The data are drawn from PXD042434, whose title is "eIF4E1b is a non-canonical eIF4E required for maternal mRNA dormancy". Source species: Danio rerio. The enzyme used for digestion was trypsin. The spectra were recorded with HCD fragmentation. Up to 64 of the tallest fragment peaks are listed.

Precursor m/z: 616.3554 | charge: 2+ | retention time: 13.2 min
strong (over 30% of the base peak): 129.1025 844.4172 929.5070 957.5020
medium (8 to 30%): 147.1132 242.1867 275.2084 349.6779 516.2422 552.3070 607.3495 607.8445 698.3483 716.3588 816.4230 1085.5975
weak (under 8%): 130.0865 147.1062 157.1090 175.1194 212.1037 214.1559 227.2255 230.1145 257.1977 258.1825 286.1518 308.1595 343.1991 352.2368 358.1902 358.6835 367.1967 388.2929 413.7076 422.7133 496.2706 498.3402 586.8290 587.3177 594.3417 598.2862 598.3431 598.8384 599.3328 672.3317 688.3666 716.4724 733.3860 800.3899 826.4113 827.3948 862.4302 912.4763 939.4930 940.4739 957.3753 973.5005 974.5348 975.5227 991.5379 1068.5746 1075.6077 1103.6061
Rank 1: RETEVTQLKK (prob. 0.99)
Mods: none
Formula: C52H94N16O18
Cleavages seen: 8 of 9
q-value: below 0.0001
Measured neutral mass: 1230.696 Da
Explained peaks:
y1-H2O: 129.1025
y1-NH3: 130.0865
y1: 147.1132
int TQ-H2O: 212.1037
int TQ: 230.1145
int LK: 242.1867
y2-H2O: 257.1977
y2-NH3: 258.1825
y2: 275.2084
b2: 286.1518
b5²⁺: 308.1595
int TQL: 343.1991
b6-H2O²⁺: 349.6779
b6²⁺: 358.6835
y3: 388.2929
b7-H2O²⁺: 413.7076
b7²⁺: 422.7133
y4-H2O: 498.3402
b4: 516.2422
b5-NH3: 598.2862
parent-H2O²⁺: 607.3495
parent-NH3²⁺: 607.8445
a6: 688.3666
b6-H2O: 698.3483
b6: 716.3588
y6: 716.4724
a7: 816.4230
b7-H2O: 826.4113
b7-NH3: 827.3948
b7: 844.4172
a8: 929.5070
b8-H2O: 939.4930
b8-NH3: 940.4739
b8: 957.5020
b9-NH3: 1068.5746
y9: 1075.6077
b9: 1085.5975